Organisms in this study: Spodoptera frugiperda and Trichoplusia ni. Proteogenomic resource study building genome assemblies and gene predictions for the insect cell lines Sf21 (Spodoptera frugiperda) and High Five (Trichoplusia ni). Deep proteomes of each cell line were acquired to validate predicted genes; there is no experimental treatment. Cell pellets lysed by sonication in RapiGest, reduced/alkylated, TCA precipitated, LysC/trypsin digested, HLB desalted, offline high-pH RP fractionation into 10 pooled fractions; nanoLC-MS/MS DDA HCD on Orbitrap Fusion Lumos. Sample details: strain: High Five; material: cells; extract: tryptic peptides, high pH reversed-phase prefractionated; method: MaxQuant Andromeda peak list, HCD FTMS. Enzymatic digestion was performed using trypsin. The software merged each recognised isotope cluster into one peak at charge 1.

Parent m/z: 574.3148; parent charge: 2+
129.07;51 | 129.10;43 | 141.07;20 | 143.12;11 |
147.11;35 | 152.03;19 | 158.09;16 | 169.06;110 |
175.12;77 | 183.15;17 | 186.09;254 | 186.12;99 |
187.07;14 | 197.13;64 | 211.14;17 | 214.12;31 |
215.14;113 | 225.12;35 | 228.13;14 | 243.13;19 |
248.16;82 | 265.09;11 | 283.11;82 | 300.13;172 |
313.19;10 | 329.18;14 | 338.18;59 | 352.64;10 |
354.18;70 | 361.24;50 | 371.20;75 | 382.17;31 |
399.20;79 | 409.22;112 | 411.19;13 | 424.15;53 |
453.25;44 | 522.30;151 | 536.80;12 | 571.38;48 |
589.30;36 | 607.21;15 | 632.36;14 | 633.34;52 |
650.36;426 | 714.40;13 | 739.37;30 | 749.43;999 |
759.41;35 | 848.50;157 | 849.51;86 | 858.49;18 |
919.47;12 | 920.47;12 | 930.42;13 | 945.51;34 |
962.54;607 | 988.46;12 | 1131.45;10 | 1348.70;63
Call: GQNVVQLAYR [99%]
Modified residues: none | Theoretical neutral mass: 1146.6146 Da | Precursor mass error: +0.4 ppm | Bonds covered: 8 of 9 | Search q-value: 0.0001 | Source protein: phosphoinositide 5-phosphatase (LOC113501180, A0A7E5WBD8) | Location: 460-469 | Species: Trichoplusia ni | Neutral mass: 1146.615 Da | Order not shown by the fragments: G1-Q2
Assigned peaks: 158.09 is a2, 169.06 is b2-17, 175.12 is y1, 186.09 is b2, 186.12 is int. NV-28, 214.12 is int. NV, 228.13 is int. VQ, 283.11 is b3-17, 300.13 is b3, 313.19 is int. NVV, 338.18 is y2, 371.20 is a4, 382.17 is b4-17, 399.20 is b4, 409.22 is y3, 522.30 is y4, 633.34 is y5-17, 650.36 is y5, 749.43 is y6, 848.50 is y7, 962.54 is y8